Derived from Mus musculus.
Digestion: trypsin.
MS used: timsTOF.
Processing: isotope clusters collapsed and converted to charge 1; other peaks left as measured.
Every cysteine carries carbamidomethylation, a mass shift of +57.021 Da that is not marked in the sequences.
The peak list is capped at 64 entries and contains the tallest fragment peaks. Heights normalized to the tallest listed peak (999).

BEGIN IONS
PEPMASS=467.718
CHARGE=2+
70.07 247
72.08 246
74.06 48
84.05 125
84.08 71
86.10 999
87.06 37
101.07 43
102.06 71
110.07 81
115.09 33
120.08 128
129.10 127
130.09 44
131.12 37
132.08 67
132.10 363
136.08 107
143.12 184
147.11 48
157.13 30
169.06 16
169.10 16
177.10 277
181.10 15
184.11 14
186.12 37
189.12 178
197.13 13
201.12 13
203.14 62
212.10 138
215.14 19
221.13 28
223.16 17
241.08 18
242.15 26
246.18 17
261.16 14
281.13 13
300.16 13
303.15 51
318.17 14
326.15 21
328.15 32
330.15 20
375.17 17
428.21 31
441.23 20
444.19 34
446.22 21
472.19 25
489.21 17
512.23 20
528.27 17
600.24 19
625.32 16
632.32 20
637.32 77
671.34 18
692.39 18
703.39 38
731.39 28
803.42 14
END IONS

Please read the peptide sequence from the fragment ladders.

Since the precursor at m/z 467.718 has charge 2+, its neutral mass is 933.421 Da.

y ladder (C-terminus first), start = water + proton (19.018):
y1 132.10: +113.08 = L/I
y2 189.12: +57.02 = G
y3 318.17: +129.05 = E
y4 446.22: +128.05 = Q
From the end of the y ladder to the whole peptide (MH+): 488.21 = a stretch of undetermined residues

In the b series, reading runs from the N-terminus and begins at a proton (1.007):
b 212.10: +211.09 = a gap (could be N + P, in either order)
b 326.15: +114.05 = N
b 489.21: +163.06 = Y

Partial sequence: [gap 211.09]NYQEGL. L stands for leucine or isoleucine, which have the same mass.

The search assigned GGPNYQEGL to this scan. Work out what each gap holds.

GGP weighs 211.096, for the gap of 211.09.
The whole peptide comes to 933.419 Da, against 933.421 measured.

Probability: 99%
What each peak is: immonium P (70.07) | immonium E-H2O (84.05) | immonium L/I (86.10) | a2 (87.06) | immonium Q (101.07) | immonium E (102.06) | y1 (132.10) | immonium Y (136.08) | a3 (184.11) | y2 (189.12) | b3 (212.10) | y3-H2O (300.16) | y3 (318.17) | b4 (326.15) | int PNY (375.17) | y4-H2O (428.21) | y4 (446.22) | b5-NH3 (472.19) | b5 (489.21) | b6-NH3 (600.24)